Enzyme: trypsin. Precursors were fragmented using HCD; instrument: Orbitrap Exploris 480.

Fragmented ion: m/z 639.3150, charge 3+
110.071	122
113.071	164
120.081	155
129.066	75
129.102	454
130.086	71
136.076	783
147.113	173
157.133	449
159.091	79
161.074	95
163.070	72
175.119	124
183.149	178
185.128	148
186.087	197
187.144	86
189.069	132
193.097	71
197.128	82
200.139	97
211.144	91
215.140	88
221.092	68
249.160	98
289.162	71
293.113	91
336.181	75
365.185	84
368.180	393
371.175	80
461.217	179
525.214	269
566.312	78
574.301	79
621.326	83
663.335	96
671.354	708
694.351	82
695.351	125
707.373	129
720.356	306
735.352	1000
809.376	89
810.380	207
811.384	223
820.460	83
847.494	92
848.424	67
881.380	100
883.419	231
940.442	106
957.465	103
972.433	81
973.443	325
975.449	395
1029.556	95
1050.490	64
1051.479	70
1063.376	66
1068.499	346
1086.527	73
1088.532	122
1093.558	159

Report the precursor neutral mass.
By the relation M = (m/z − 1.00728) × 3, M is 1914.923 Da.

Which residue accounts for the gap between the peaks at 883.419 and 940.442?
Gap of 57.023 observed, consistent with residue mass 57.021 for glycine (G).

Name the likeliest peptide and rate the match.
KYEELGYGQLPIC(cam)M(ox)AK 0.99

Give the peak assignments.
y1-H2O (129.102); y1-NH3 (130.086); imm Y (136.076); y1 (147.113); y2-H2O (200.139); y6-CH4SO++ (336.181); y3 (365.185); y6++ (368.180); int(PIC(cam)) (371.175); y4-CH4SO (461.217); y4 (525.214); y5-CH4SO (574.301); b5 (663.335); y6-CH4SO (671.354); b6 (720.356); y6 (735.352); b7 (883.419); b8 (940.442); b9-H2O (1050.490); b9-NH3 (1051.479); b9 (1068.499)

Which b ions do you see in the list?
b5, b6, b7, b8 and b9.

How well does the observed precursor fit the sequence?
Error in ppm: +0.6 (calculated m/z 639.3146).